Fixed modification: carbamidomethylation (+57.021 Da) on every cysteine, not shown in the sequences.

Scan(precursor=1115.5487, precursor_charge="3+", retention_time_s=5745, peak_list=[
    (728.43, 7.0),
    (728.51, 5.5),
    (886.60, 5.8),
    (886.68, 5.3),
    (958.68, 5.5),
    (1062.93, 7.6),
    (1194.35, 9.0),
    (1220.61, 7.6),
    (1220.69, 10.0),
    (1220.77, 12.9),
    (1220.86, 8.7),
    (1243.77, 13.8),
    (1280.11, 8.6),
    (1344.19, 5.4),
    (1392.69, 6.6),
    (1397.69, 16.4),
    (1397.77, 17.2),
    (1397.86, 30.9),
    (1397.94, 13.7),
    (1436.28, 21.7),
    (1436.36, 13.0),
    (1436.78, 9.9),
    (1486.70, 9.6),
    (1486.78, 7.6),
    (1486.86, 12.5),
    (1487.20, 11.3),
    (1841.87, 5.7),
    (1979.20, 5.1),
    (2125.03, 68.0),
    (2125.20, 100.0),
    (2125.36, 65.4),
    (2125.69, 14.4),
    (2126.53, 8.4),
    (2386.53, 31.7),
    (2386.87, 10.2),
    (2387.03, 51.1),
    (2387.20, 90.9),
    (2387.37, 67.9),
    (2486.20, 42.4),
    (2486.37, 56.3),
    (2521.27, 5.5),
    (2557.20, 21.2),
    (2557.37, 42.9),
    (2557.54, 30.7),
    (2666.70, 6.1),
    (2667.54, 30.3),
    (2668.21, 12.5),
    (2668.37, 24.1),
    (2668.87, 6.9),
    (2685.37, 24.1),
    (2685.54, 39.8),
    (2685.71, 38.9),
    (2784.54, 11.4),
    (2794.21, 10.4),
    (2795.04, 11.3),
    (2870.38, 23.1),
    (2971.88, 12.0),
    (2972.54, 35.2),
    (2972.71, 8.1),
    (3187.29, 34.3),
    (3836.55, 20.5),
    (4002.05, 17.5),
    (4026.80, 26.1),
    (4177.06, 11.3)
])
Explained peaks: 1397.86 y13, 1841.87 y17, 2125.20 y20, 1062.93 y20 2+, 2387.20 y22, 1194.35 y22 2+, 2557.37 y24, 2685.54 y25, 2784.54 y26, 1392.69 y26 2+, 2972.54 y28, 1487.20 y28 2+, 958.68 b10, 1220.77 b12, 1243.77 y23 2+ or b25 2+, 1436.28 b28 2+ or y27 2+, 2486.20 y23 or b25
Best candidate: N(deam)GSITSVQAVYVPADDLTDPAPATTFTHLDAR, 0.35 / NGSITSVQ(deam)AVYVPADDLTDPAPATTFTHLDAR, 0.10 / other, 0.55
Too few site-determining ions to place the modification firmly.
Neutral mass: 3343.624 Da

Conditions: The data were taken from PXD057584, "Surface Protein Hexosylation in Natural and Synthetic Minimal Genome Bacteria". Species in the dataset: Mycoplasmoides genitalium G37 and Mycoplasma mycoides subsp. capri str. GM12. The study tests whether the surface protein hexosylation system, which uses hexoses cleaved from exogenous oligosaccharides, is conserved in minimal-genome mycoplasmas, including the synthetic minimal bacterium JCVI-Syn3A. Membrane-enriched proteins were digested and analysed by LC-MS/MS to find hexosylated peptides and sites. The sample: strain: JCVI-Syn3A; material: membrane-enriched cell fraction; genotype: synthetic minimal genome; medium: SP4 medium with 3 mg/mL maltose; time: stationary phase; extract: trypsin/Lys-C digest, C18 cleanup. Digestion protease: trypsin. The mass spectrometer was LTQ Orbitrap Velos Pro. Low-resolution MS/MS; allow 0.5 m/z on fragment masses.